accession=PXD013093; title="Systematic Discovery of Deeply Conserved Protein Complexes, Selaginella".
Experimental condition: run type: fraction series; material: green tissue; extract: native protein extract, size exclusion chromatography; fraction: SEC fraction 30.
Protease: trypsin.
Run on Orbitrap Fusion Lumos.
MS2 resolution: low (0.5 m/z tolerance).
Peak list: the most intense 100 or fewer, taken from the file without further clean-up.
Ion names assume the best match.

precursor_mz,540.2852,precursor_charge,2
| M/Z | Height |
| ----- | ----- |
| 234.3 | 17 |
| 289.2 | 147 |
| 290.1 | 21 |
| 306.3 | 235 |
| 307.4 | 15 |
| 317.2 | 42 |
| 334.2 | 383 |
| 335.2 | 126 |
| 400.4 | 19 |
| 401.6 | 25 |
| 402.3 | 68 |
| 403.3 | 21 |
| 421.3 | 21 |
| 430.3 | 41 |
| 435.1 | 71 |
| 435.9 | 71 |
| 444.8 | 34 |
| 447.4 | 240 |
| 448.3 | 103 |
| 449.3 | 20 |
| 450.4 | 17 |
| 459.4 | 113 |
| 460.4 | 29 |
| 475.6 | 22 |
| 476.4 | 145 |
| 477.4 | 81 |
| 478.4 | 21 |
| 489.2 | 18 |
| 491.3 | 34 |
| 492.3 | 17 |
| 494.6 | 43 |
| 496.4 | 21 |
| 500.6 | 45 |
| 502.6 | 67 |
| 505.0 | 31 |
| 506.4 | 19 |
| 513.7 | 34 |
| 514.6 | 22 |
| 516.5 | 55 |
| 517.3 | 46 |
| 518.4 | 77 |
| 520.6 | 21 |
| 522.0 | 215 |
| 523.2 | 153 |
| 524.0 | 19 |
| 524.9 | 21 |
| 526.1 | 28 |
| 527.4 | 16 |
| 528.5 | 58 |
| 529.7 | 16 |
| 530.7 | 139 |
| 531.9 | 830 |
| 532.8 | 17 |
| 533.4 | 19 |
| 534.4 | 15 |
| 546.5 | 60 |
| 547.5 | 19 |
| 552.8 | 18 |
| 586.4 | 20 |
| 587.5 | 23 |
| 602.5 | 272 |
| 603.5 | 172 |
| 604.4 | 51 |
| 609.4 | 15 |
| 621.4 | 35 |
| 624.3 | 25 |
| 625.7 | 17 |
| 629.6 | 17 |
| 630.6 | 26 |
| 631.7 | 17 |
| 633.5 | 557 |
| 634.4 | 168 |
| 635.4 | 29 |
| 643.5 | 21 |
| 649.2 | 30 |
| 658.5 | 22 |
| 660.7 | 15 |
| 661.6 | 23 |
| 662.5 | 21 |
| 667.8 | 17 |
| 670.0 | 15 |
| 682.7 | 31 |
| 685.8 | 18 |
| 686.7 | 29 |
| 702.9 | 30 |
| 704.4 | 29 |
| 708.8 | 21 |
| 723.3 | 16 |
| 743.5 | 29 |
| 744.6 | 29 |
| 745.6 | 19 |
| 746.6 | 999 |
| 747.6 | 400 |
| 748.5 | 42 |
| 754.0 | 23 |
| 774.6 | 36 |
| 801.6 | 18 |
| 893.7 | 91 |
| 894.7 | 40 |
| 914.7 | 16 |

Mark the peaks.
  289.2 y2 +NR
  402.3 y3 +L
  459.4 y4 +G
  633.5 y6 +SS
  746.6 y7 +I
  893.7 y8 +F
  334.2 b2 +WF
  447.4 b3 +I
  621.4 b5 +SS
  528.5 y5-H2O
  306.3 a2
  403.3 y3 isotope
  460.4 y4 isotope
  634.4 y6 isotope
  747.6 y7 isotope
  894.7 y8 isotope

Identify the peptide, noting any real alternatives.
{"WFISSGLNR": 0.99}

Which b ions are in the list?
b2, b3 and b5.